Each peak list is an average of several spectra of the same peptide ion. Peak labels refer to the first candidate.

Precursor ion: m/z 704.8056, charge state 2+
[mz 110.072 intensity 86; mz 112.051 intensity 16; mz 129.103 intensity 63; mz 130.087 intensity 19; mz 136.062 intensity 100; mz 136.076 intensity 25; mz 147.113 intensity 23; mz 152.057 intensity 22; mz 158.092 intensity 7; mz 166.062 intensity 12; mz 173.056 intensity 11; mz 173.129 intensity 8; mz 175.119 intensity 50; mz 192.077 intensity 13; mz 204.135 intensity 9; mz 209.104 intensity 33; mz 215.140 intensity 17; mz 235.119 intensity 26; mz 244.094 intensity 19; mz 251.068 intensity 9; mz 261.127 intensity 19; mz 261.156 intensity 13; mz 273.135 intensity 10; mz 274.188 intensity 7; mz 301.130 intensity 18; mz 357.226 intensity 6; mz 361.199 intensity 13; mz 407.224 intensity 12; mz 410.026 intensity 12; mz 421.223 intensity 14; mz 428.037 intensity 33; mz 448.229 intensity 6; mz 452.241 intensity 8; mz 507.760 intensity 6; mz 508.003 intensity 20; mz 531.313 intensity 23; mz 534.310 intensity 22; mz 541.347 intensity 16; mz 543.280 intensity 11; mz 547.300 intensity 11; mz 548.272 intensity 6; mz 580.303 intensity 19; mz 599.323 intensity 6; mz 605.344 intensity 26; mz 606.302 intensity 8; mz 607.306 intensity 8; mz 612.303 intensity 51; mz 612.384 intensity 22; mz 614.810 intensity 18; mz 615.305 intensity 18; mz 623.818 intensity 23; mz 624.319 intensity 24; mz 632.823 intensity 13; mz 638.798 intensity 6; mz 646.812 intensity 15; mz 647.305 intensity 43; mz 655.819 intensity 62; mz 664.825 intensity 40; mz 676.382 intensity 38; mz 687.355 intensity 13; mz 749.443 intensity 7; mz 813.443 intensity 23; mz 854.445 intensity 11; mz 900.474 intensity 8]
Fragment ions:
ion	m/z
imm(H)	110.072
parent-98(2+)	655.819
y1	175.119
y6	676.382
y5	605.344
y7	813.443
y6-64	612.384
y4	534.310
b3	244.094
y5-64	541.347
y3	421.223
y7(2+)	407.224
b2	173.056
y1-17	158.092
y7-64	749.443
y2	274.188
y3-64	357.226
Match: DGAANS[Phospho]HAAIM[Oxidation]VR 0.99
Modifications: phosphorylation on S6 and oxidation on M11
Theoretical neutral mass: 1407.5966 Da
Protein's organism: Escherichia coli
Order taken from the database: D1-G2, A4-S6

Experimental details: Taxon: Escherichia coli. The data were collected using HCD fragmentation.